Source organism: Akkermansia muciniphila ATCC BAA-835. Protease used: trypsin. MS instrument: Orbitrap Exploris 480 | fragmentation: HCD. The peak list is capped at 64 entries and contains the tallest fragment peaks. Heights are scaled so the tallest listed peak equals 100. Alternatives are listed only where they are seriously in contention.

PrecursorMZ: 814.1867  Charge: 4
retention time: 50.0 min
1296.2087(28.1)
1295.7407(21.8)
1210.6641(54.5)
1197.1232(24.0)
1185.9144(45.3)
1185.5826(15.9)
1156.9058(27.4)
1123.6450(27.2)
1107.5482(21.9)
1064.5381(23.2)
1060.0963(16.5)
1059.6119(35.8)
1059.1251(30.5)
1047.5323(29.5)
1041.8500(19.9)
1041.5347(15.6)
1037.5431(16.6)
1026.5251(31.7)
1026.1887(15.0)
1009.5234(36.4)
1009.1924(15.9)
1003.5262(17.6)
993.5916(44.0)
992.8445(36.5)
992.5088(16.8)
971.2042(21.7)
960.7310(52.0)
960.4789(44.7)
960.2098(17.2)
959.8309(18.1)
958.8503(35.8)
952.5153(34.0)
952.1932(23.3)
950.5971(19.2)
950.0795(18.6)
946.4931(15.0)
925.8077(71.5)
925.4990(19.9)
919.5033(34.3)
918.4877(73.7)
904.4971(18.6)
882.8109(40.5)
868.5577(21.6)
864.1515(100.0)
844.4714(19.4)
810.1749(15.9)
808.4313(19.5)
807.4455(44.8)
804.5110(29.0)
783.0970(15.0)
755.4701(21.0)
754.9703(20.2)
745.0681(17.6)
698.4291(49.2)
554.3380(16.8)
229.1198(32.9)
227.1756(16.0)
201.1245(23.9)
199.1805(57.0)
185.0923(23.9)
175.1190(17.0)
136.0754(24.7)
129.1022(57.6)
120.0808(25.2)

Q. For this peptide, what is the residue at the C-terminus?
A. Arginine, i.e. R.

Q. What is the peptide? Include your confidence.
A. IDNGTYGIC[Propionamide]EMSYKVIPILRLEAIPFAR (confidence 90%)

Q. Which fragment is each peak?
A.
| m/z | ion |
|---|---|
| 175.1190 | y(1) |
| 698.4291 | y(12)²⁺ |
| 754.9703 | y(13)²⁺ |
| 804.5110 | y(14)²⁺ |
| 868.5577 | y(15)²⁺ |
| 950.0795 | y(16)²⁺ |
| 993.5916 | y(17)²⁺ |
| 1059.1251 | y(18)²⁺ |
| 1123.6450 | y(19)²⁺ |
| 1210.6641 | y(20)²⁺ |
| 807.4455 | y(20)³⁺ |
| 1295.7407 | y(22)²⁺ |
| 864.1515 | y(22)³⁺ |
| 918.4877 | y(23)³⁺ |
| 952.1932 | y(24)³⁺ |
| 971.2042 | y(25)³⁺ |
| 1009.1924 | y(26)³⁺ |
| 1047.5323 | y(27)³⁺ |
| 229.1198 | b(2) |
| 1003.5262 | b(26)³⁺ |
| 201.1245 | a(2) |
| 199.1805 | int IL-CO |
| 227.1756 | int IL |
| 120.0808 | F immonium |
| 136.0754 | Y immonium |
| 755.4701 | y(13)²⁺ isotope |
| 1009.5234 | y(26)³⁺ isotope |

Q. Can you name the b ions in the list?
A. b2 and b26.

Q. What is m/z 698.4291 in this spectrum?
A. For m/z 698.4291, the assignment is y(12)²⁺: the last 12 residues (PILRLEAIPFAR), charge 2+.